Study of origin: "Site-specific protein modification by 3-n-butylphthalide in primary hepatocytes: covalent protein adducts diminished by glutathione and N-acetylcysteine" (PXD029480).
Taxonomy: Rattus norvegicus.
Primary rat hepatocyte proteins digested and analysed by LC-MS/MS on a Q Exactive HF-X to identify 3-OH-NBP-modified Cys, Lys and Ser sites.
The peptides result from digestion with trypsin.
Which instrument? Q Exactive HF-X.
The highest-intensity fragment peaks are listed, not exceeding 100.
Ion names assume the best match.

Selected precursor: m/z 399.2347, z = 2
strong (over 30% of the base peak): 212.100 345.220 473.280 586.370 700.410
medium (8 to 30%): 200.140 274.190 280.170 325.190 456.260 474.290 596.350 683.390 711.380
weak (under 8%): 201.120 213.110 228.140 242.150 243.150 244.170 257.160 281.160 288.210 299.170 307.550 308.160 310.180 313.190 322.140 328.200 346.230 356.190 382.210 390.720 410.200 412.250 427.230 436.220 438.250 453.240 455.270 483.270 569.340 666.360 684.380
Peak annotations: {"y6+": 700.410, "b2+": 212.100, "y5+": 586.370, "y4+": 473.280, "y3+": 345.220, "y6-NH3+": 683.390, "y4-NH3+": 456.260, "b3+": 325.190, "y2+": 274.190, "y2-NH3+": 257.160, "y4-H2O+": 455.270, "y3-NH3+": 328.200, "precursor-NH3++": 390.720, "IQ internal": 242.150, "NIQA internal": 427.230, "b4-NH3+": 436.220, "NIQ internal": 356.190, "b3-NH3+": 308.160, "y5-NH3+": 569.340, "b4+": 453.240, "QAV internal": 299.170}
Call: PNIQAVR
Match probability: 0.99
Modified residues: none
Formula: C34H60N12O10
Theoretical neutral mass: 796.4555 Da
Matched intensity: 80%
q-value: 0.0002
Observed mass: 796.455 Da
Cleavage: one end was not made by the enzyme
Order not fixed by the main ion series: V6-R7